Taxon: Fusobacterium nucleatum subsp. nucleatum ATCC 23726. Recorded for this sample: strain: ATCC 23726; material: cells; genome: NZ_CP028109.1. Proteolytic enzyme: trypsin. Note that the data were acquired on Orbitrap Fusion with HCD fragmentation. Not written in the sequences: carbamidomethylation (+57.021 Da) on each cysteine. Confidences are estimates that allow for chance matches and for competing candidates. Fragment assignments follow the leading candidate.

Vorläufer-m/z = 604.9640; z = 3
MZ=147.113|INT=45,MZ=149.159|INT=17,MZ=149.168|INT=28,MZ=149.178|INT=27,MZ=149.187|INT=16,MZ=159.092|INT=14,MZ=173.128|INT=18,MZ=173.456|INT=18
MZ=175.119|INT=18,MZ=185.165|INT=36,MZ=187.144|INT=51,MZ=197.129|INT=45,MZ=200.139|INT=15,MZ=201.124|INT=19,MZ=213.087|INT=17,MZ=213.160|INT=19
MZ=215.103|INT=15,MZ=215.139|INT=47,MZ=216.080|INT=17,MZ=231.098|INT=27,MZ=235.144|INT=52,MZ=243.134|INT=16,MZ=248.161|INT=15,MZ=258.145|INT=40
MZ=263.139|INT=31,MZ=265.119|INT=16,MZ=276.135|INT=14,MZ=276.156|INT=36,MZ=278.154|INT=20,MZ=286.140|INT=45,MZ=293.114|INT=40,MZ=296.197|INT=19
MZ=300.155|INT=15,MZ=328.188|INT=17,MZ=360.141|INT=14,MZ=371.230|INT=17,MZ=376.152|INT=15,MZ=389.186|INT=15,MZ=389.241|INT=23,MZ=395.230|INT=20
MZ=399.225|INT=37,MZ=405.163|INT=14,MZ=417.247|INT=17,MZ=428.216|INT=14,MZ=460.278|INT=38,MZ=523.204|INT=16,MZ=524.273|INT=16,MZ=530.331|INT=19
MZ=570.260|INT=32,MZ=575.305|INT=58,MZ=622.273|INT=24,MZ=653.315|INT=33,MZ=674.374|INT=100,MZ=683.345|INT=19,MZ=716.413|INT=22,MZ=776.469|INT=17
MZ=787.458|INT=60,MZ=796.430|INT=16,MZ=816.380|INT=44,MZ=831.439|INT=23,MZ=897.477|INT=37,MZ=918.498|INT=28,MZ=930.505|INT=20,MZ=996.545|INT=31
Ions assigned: 147.113 is y1 | 276.156 is y2 | 389.241 is y3 | 460.278 is y4 | 575.305 is y5 | 674.374 is y6 | 787.458 is y7 | 918.498 is y8 | 263.139 is b2 | 622.273 is b5 | 258.145 is y2-H2O | 371.230 is y3-H2O | 235.144 is a2 | 286.140 is int(VDA) | 300.155 is int(DAI) | 328.188 is int(LVD) | 360.141 is int(ETE) | 399.225 is int(LVDA) | 405.163 is int(ICM) | 523.204 is int(YETE)
Top hit: VYETEICMLVDAIEK (0.99)
Modifications: only the fixed ones
Chemical formula: C79H129N17O27S2
Calculated monoisotopic mass: 1811.8685 Da
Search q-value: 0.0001
Protein: phosphoribosylglycinamide formyltransferase 1 (purN, D5RFG8)
Residues: 170-184
Order not fixed by the main ion series: V1-Y2, E3-E5, I6-C7